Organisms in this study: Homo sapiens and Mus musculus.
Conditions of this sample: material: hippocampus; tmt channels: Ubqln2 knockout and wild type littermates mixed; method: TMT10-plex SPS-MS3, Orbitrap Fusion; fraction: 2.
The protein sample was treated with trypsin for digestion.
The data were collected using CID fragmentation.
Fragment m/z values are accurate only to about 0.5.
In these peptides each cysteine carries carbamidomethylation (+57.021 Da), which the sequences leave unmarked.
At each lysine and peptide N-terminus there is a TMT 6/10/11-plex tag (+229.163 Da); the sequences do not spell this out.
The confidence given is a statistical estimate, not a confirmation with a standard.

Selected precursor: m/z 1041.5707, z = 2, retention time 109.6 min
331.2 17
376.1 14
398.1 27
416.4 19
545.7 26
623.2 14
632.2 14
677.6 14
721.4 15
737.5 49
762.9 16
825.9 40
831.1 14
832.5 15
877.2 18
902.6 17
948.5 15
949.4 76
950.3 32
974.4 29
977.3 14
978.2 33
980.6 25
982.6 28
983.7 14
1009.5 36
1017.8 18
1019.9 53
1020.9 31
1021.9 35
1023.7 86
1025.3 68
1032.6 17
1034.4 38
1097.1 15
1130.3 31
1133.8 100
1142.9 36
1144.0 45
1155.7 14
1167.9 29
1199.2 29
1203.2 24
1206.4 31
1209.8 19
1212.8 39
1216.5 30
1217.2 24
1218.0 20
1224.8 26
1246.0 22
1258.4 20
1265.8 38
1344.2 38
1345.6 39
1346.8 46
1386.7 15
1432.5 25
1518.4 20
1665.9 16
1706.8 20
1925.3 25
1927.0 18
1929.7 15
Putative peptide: SVSFSPDGSQLALGMK
Probability correct: 90%
Alternatives: none found
PTMs: only the fixed ones | Elemental formula: C86[13C]8H154N20[15N]2O28S | Monoisotopic mass: 2081.1233 Da | Precursor error: +1.7 ppm | Protein: Echinoderm microtubule-associated protein-like 6 (Eml6, Q5SQM0) | Residues: 371-386 | Organism: Mus musculus | Neutral mass: 2081.127 Da
Interpreted peaks:
* 376.1 = y(1)
* 398.1 = b(2)-H2O
* 416.4 = b(2)
* 632.2 = b(4)-H2O
* 677.6 = y(4)
* 737.5 = b(5)
* 949.4 = b(7)
* 950.3 = b(7) isotope
* 1032.6 = prec-H2O 2+
* 1133.8 = y(9)
* 1345.6 = y(11)
* 1432.5 = y(12)
* 1706.8 = b(15)